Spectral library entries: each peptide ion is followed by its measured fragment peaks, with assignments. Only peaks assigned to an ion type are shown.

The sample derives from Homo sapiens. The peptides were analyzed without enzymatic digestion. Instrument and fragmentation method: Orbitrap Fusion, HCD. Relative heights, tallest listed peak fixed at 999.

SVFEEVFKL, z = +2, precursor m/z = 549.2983
84.04[40](imm E-H2O) 84.08[89](imm K-NH3) 86.10[999](imm L/I) 102.06[44](imm E) 120.08[179](imm F) 132.10[250](y1) 159.11[293](a2) 187.11[107](b2)
249.12[40](int(FE-CO)) 260.20[50](y2) 276.17[47](int(FK)) 277.12[56](int(FE)) 406.16[41](int(FEE)) 456.25[41](y7 2+) 635.38[28](y5) 764.42[33](y6)
838.40[33](b7) 911.49[223](y7)
ID confidence: firm

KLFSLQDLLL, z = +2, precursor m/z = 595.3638
86.10[776](imm L/I) 101.07[34](imm Q) 120.08[90](imm F) 132.10[288](y1) 173.13[42](int(SL-CO)) 201.12[52](int(SL)) 229.12[25](int(DL)) 242.19[50](b2)
244.09[71](int(QD)) 245.19[288](y2) 329.18[26](int(SLQ)) 330.18[42](int(LFS-H2O)) 342.20[23](int(DLL)) 348.19[28](int(LFS)) 357.18[76](int(LQD)) 371.24[44](b3-H2O)
389.25[111](b3) 416.73[38](b7 2+) 444.21[64](int(SLQD)) 458.28[39](b4-H2O) 470.26[32](int(LQDL)) 473.27[152](b8 2+) 476.29[48](b4) 520.81[35](b9-H2O 2+)
529.82[522](b9 2+) 561.38[28](a5) 571.36[42](b5-H2O) 586.36[54](parent-H2O 2+) 589.37[138](b5) 601.35[39](y5) 717.43[126](b6) 814.45[33](b7-H2O)
815.44[26](b7-NH3) 832.46[595](b7) 917.54[73](a8) 927.53[53](b8-H2O) 930.53[68](y8-H2O) 945.54[999](b8) 1058.62[426](b9)
ID confidence: firm

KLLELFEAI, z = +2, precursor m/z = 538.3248
84.04[48](imm E-H2O) 84.08[105](imm K-NH3) 86.10[999](imm L/I) 102.06[45](imm E) 120.08[182](imm F) 132.10[346](y1) 185.13[22](y2-H2O) 199.18[43](int(LL-CO))
203.14[85](y2) 215.14[23](int(LE-CO)) 227.18[43](int(LL)) 243.14[36](int(LE)) 472.78[28](b8 2+) 484.32[26](b4) 597.40[54](b5) 744.47[56](b6)
873.52[118](b7) 944.55[133](b8)
ID confidence: firm